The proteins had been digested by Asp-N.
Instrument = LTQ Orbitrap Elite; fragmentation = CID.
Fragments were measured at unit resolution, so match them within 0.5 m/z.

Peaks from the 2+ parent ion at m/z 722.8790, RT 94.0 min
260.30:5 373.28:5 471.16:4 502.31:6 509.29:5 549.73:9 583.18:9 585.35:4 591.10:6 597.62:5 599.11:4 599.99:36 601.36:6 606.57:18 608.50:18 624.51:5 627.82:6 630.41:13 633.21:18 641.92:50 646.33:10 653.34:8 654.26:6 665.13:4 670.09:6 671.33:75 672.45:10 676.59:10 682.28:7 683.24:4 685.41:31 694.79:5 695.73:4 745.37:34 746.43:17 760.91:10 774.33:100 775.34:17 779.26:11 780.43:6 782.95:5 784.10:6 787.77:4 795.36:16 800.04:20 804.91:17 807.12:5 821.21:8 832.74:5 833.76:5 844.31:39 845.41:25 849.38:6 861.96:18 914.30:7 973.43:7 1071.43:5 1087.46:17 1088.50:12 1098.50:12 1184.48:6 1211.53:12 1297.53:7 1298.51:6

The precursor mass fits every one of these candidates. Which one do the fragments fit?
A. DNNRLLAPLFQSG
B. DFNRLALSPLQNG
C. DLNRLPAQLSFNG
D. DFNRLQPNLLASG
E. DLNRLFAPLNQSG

Final answer: D, DFNRLQPNLLASG.

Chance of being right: 0.99
Peaks accounted for: b9^2 549.73 | b10^2 606.57 | b11^2 641.92 | b5 646.33 | y7-H2O 653.34 | y7 671.33 | y7 iso1 672.45 | b12^2 685.41 | b6 774.33 | b6 iso1 775.34 | b9 1098.50 | b10 1211.53